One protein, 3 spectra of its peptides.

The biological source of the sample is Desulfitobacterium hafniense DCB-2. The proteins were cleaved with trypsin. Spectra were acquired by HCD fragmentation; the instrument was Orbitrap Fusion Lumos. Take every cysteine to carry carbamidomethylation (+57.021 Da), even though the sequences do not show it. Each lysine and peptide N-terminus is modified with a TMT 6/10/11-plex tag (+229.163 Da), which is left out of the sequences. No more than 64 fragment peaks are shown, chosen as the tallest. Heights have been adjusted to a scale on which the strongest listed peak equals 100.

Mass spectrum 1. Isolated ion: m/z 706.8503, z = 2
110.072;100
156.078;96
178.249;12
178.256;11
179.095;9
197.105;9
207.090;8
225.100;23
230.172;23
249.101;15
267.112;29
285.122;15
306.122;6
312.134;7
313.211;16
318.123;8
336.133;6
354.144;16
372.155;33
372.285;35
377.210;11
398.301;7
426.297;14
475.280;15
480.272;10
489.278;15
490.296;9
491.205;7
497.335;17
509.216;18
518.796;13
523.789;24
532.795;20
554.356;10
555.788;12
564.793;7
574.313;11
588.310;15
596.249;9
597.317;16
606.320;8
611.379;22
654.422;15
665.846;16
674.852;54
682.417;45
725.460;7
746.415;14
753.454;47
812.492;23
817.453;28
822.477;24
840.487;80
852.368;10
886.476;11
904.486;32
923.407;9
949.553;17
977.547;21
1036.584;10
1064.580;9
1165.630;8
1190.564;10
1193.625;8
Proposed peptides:
* M(+15.99)IAGGAASHSEH (0.99)
Interpreted peaks:
110.072;100 <imm(H)>
156.078;96 <y1>
178.249;12 <?>
178.256;11 <?>
179.095;9 <?>
197.105;9 <?>
207.090;8 <?>
225.100;23 <?>
230.172;23 <intact tag>
249.101;15 <?>
267.112;29 <y2-H2O>
285.122;15 <y2>
306.122;6 <?>
312.134;7 <SHS internal>
313.211;16 <?>
318.123;8 <?>
336.133;6 <?>
354.144;16 <y3-H2O>
372.155;33 <y3>
372.285;35 <?>
377.210;11 <b1>
398.301;7 <?>
426.297;14 <b2-CH4SO>
475.280;15 <?>
480.272;10 <?>
489.278;15 <?>
490.296;9 <b2>
491.205;7 <y4-H2O>
497.335;17 <b3-CH4SO>
509.216;18 <y4>
518.796;13 <?>
523.789;24 <?>
532.795;20 <?>
554.356;10 <b4-CH4SO>
555.788;12 <b10-H2O^2+>
564.793;7 <b10^2+>
574.313;11 <?>
588.310;15 <?>
596.249;9 <y5>
597.317;16 <?>
606.320;8 <?>
611.379;22 <b5-CH4SO>
654.422;15 <?>
665.846;16 <?>
674.852;54 <precursor-CH4SO^2+>
682.417;45 <b6-CH4SO>
725.460;7 <?>
746.415;14 <b6>
753.454;47 <b7-CH4SO>
812.492;23 <?>
817.453;28 <b7>
822.477;24 <?>
840.487;80 <b8-CH4SO>
852.368;10 <y9>
886.476;11 <b8-H2O>
904.486;32 <b8>
923.407;9 <y10>
949.553;17 <?>
977.547;21 <b9-CH4SO>
1036.584;10 <?>
1064.580;9 <b10-CH4SO>
1165.630;8 <?>
1190.564;10 <?>
1193.625;8 <b11-CH4SO>

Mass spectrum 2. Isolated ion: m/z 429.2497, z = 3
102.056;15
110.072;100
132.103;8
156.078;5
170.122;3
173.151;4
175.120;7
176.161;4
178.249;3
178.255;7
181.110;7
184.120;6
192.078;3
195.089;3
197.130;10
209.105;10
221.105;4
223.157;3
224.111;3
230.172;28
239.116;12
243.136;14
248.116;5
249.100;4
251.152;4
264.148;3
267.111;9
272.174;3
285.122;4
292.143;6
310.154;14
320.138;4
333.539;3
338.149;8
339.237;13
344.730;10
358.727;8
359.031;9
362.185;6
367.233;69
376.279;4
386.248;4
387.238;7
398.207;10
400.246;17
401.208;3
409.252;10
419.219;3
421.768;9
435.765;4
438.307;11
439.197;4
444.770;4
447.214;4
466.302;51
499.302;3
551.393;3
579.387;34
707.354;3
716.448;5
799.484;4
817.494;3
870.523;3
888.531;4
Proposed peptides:
* HVLHTAHEL (0.99)
Interpreted peaks:
102.056;15 <imm(E)>
110.072;100 <imm(H)>
132.103;8 <y1>
156.078;5 <?>
170.122;3 <?>
173.151;4 <?>
175.120;7 <?>
176.161;4 <?>
178.249;3 <?>
178.255;7 <?>
181.110;7 <AH-CO internal>
184.120;6 <b1^2+>
192.078;3 <?>
195.089;3 <?>
197.130;10 <?>
209.105;10 <AH internal>
221.105;4 <HT-H2O internal>
223.157;3 <LH-CO internal>
224.111;3 <?>
230.172;28 <intact tag>
239.116;12 <HT internal>
243.136;14 <y2-H2O>
248.116;5 <?>
249.100;4 <HE-H2O internal>
251.152;4 <LH internal>
264.148;3 <?>
267.111;9 <HE internal>
272.174;3 <?>
285.122;4 <?>
292.143;6 <HTA-H2O internal>
310.154;14 <HTA internal>
320.138;4 <AHE-H2O internal>
333.539;3 <?>
338.149;8 <AHE internal>
339.237;13 <a1>
344.730;10 <?>
358.727;8 <b4^2+>
359.031;9 <?>
362.185;6 <?>
367.233;69 <b1>
376.279;4 <?>
386.248;4 <?>
387.238;7 <?>
398.207;10 <y3>
400.246;17 <b5-H2O^2+>
401.208;3 <?>
409.252;10 <b5^2+>
419.219;3 <?>
421.768;9 <?>
435.765;4 <b6-H2O^2+>
438.307;11 <a2>
439.197;4 <TAHE internal>
444.770;4 <b6^2+>
447.214;4 <HTAH internal>
466.302;51 <b2>
499.302;3 <?>
551.393;3 <a3>
579.387;34 <b3>
707.354;3 <y6>
716.448;5 <b4>
799.484;4 <b5-H2O>
817.494;3 <b5>
870.523;3 <b6-H2O>
888.531;4 <b6>

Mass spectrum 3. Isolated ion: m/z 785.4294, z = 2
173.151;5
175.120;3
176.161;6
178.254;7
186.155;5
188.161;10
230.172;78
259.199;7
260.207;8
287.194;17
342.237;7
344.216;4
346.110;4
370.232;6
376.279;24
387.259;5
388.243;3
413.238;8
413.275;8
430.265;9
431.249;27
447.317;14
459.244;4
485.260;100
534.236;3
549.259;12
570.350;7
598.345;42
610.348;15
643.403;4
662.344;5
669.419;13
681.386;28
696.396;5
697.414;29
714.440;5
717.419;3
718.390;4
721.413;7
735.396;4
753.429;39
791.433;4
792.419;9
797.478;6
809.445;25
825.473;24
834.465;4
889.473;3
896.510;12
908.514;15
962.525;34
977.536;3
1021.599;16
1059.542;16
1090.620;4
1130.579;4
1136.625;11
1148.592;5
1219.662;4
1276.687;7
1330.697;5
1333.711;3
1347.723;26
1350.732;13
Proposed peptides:
* GM(+15.99)DLVQAM(+31.99)AK (0.90)
Interpreted peaks:
173.151;5 <?>
175.120;3 <?>
176.161;6 <?>
178.254;7 <?>
186.155;5 <?>
188.161;10 <?>
230.172;78 <intact tag>
259.199;7 <a1>
260.207;8 <?>
287.194;17 <b1>
342.237;7 <?>
344.216;4 <?>
346.110;4 <?>
370.232;6 <b2-CH4SO>
376.279;24 <y1>
387.259;5 <?>
388.243;3 <?>
413.238;8 <?>
413.275;8 <?>
430.265;9 <?>
431.249;27 <?>
447.317;14 <y2>
459.244;4 <?>
485.260;100 <b3-CH4SO>
534.236;3 <?>
549.259;12 <b3>
570.350;7 <?>
598.345;42 <b4-CH4SO>
610.348;15 <y3>
643.403;4 <?>
662.344;5 <b4>
669.419;13 <?>
681.386;28 <y4>
696.396;5 <?>
697.414;29 <b5-CH4SO>
714.440;5 <?>
717.419;3 <?>
718.390;4 <?>
721.413;7 <?>
735.396;4 <?>
753.429;39 <precursor-CH4SO^2+>
791.433;4 <?>
792.419;9 <y5-NH3>
797.478;6 <?>
809.445;25 <y5>
825.473;24 <b6-CH4SO>
834.465;4 <?>
889.473;3 <b6>
896.510;12 <b7-CH4SO>
908.514;15 <y6>
962.525;34 <?>
977.536;3 <?>
1021.599;16 <y7>
1059.542;16 <b8-CH4SO>
1090.620;4 <?>
1130.579;4 <b9-CH4SO>
1136.625;11 <y8>
1148.592;5 <?>
1219.662;4 <y9-CH4SO>
1276.687;7 <?>
1330.697;5 <?>
1333.711;3 <?>
1347.723;26 <?>
1350.732;13 <?>

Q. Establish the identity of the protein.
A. Carbon monoxide dehydrogenase (Dhaf_2798, B8FXA3).

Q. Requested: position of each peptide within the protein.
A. MIAGGAASHSEH (105-116), HVLHTAHEL (119-127), GMDLVQAMAK (554-563).

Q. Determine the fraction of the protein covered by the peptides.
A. They account for 31 of the protein's 672 residues (5%).